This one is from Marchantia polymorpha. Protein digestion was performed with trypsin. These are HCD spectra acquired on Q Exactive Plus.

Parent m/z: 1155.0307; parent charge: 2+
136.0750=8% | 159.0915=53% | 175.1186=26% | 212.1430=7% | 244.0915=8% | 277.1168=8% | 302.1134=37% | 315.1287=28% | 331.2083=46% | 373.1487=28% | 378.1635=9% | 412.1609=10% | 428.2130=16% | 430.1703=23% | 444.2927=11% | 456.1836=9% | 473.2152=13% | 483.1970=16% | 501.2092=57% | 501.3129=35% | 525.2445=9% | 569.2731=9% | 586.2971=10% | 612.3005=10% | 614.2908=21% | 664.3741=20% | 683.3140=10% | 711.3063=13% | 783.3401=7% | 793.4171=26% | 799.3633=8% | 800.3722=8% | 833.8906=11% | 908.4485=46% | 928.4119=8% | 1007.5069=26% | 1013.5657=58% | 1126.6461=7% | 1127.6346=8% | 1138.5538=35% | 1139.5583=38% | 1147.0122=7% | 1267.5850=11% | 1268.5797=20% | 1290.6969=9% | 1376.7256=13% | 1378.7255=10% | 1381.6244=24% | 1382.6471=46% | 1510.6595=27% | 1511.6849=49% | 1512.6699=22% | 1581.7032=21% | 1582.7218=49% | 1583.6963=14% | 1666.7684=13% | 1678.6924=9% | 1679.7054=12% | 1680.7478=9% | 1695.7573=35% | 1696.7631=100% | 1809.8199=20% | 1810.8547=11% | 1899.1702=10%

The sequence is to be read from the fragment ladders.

With a charge of 2+, the precursor at m/z 1155.0307 amounts to 2308.047 Da as a neutral molecule.

The y series goes from the C-terminus, and its starting value is water plus a proton (19.018):
y1 175.1186: +156.1008 = R
y(n) 331.2083: +156.0897 = a gap (could be R, or G + V, in either order)
y(n) 444.2927: +113.0844 = L/I
y(n) 501.3129: +57.0202 = G
y(n) 664.3741: +163.0612 = Y
y(n) 793.4171: +129.0430 = E
y(n) 908.4485: +115.0314 = D
y(n) 1007.5069: +99.0584 = V
y(n) 1138.5538: +131.0469 = M
y(n) 1267.5850: +129.0312 = E
y(n) 1381.6244: +114.0394 = N
y(n) 1510.6595: +129.0351 = E
y(n) 1581.7032: +71.0437 = A
y(n) 1695.7573: +114.0541 = N
Interval from the last y ion to the full peptide (MH+): 613.30 = residues left unassigned

b ladder, starting at 1.007 for a proton, read from the N-terminus:
b(n) 430.1703: +429.1630 = residues left unassigned
b(n) 501.2092: +71.0389 = A
b(n) 614.2908: +113.0816 = L/I
b(n) 799.3633: +185.0725 = a gap (could be A + N, or G + Q, in either order)
b(n) 928.4119: +129.0486 = E

That gives <gap 429.1630>ALNAENEMVDEYGL<gap 156.0897>R; these steps do not settle the rest. Leu and Ile weigh the same, so both are written L.

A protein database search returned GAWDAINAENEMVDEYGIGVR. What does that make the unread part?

GAWD accounts for the 429.1630 gap (calc. 429.165).
GV accounts for the 156.0897 gap (calc. 156.090).
Calculated mass 2308.043 Da; observed 2308.047 Da.

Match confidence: 0.99
Ions assigned:
175.12,y1
331.21,y3
444.29,y4
501.31,y5
664.37,y6
793.42,y7
908.45,y8
1007.51,y9
1138.55,y10
1267.59,y11
1381.62,y12
1510.66,y13
1581.70,y14
1695.76,y15
430.17,b4
501.21,b5
614.29,b6
799.36,b8
928.41,b9
412.16,b4-H2O
483.20,b5-H2O
711.31,b7-NH3
473.22,a5
586.30,a6
244.09,internal EN
302.11,internal WD
315.13,internal NAE
373.15,internal AWD
428.21,internal INAE
136.08,imm(Y)
159.09,imm(W)
1139.56,y10 13C